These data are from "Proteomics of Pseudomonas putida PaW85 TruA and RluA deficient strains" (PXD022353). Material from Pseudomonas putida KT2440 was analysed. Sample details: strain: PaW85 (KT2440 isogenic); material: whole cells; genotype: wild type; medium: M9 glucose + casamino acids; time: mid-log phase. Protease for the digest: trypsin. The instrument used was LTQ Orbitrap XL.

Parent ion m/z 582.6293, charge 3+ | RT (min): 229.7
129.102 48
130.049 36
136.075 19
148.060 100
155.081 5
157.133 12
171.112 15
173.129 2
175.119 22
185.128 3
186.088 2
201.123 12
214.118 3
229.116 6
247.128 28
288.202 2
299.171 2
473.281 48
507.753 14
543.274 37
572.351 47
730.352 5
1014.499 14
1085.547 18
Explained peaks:
y1 +E 148.06
y2 +V 247.13
b2 +LG 171.11
b9 730.35
b12 +AVN 1014.50
b13 +A 1085.55
y1-18 130.05
y2-18 229.12
AL-28 internal 157.13
AL internal 185.13
NA internal 186.09
VN internal 214.12
NAL internal 299.17
Hits:
1. LGGSAMAAAAVNALATEVE, probability 90%
Modified residues: none
Monoisotopic mass: 1744.8665 Da
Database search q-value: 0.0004
From protein: Precorrin-8X methylmutase (cobH, Q88DJ7)
Species: Pseudomonas putida
Order not shown by the fragments: L1-G2, G3-A9, A10-N12, L14-E17